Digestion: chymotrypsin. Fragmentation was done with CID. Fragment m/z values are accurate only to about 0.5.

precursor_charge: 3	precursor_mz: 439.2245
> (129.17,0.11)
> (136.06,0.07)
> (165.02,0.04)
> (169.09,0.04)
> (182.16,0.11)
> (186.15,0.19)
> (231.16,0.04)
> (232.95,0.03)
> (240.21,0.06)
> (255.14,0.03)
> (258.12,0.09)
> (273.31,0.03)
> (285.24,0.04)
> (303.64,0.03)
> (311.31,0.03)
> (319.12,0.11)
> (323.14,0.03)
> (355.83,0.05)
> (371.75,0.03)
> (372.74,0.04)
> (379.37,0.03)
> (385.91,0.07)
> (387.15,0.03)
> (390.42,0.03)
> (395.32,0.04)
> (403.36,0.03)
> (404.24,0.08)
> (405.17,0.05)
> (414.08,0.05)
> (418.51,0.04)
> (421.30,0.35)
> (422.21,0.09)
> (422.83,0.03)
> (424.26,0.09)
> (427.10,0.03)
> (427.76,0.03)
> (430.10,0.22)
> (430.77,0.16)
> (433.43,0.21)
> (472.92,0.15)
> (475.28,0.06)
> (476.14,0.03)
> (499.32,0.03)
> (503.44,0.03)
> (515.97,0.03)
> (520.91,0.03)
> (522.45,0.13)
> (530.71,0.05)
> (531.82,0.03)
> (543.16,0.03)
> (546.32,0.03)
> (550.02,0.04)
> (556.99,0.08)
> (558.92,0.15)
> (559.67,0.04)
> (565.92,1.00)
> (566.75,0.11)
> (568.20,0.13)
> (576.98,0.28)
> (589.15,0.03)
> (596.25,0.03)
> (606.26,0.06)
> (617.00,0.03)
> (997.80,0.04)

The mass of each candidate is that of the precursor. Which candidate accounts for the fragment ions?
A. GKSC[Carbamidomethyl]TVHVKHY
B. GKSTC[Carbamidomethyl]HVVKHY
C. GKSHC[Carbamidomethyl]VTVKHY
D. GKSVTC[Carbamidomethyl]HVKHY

D
b and y ions with a match: 12 for A, 12 for B, 12 for C and 14 for D.

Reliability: 99%
What each peak is: [(136.06, "imm Y"), (169.09, "b2-NH3"), (182.16, "y1"), (186.15, "b2"), (255.14, "b3-H2O"), (319.12, "y2"), (385.91, "b7 2+"), (430.10, "y3-NH3"), (433.43, "p-H2O 3+"), (472.92, "y7 2+"), (499.32, "b9 2+"), (522.45, "y8 2+"), (546.32, "y4"), (556.99, "y9-H2O 2+"), (558.92, "b10-H2O 2+"), (565.92, "y9 2+"), (568.20, "b10 2+")]